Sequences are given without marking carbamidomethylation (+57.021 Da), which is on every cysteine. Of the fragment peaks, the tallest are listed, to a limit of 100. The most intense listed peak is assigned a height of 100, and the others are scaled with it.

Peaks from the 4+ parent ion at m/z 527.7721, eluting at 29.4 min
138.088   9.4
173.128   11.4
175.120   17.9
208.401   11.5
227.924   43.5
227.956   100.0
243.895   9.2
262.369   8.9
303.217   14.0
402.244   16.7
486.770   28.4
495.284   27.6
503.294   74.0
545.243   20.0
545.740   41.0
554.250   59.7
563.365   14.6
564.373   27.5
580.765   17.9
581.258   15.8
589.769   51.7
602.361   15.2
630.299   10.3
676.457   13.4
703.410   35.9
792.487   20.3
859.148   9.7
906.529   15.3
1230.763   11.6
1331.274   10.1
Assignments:
175.12	y1 +R
402.24	y4 +GGL
503.29	y5 +T
602.36	y6 +V
703.41	y7 +T
554.25	b12^2
589.77	b13^2 +A
545.24	b12-18^2
545.74	b12-17^2
580.77	b13-18^2
581.26	b13-17^2
630.30	b14-18^2
Putative IDs:
1. QAGGREHAGGADAVQTVTGGLR	90%
Modified residues: none; Molecular formula: C85H142N32O31; Theoretical neutral mass: 2107.0519 Da; Protein match: EH domain-containing protein 4 (Ehd4, A0AAX6PZJ7); Protein's organism: Heterocephalus glaber; Precursor neutral mass: 2107.059 Da; Order not shown by the fragments: Q1-D12, V14-Q15, G19-L21

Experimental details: Species listed for the study: Mus musculus and Heterocephalus glaber. Recorded for this sample: extract: in-gel tryptic digest. Digest: trypsin. MS/MS on Orbitrap Exploris 480, fragmentation by HCD.